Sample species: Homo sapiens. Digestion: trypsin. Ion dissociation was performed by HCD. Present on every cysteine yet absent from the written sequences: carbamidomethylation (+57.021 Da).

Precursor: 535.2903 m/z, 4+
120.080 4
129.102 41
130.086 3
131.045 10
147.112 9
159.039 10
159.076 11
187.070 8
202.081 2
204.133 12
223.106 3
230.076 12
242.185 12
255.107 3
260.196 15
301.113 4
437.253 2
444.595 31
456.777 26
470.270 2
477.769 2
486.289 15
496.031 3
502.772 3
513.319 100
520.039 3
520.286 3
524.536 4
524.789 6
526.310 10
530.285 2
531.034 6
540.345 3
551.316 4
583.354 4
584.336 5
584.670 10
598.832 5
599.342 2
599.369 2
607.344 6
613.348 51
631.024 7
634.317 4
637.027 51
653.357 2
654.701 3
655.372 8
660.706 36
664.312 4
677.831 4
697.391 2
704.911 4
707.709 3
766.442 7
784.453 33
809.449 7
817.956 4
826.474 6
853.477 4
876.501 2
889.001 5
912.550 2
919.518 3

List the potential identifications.
1. [Carbamyl]-DAASVDKVLELKEHKLDGK [0.99]

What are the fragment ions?
129.10: y1-H2O+ | 130.09: y1-NH3+ | 131.05: a1+ | 147.11: y1+ | 159.04: b1+ | 202.08: a2+ | 204.13: y2+ | 230.08: b2+ | 301.11: b3+ | 437.25: y11+++ | 470.27: y12+++ | 477.77: y8++ | 531.03: p-NH3++++ | 551.32: y14+++ | 584.34: y15+++ | 584.67: y15+++ iso1 | 598.83: y10++ | 613.35: y16+++ | 637.03: y17+++ | 655.37: y11++ | 660.71: y18+++ | 697.39: y6+ | 704.91: y12++ | 817.96: y14-NH3++ | 826.47: y14++ | 919.52: y16++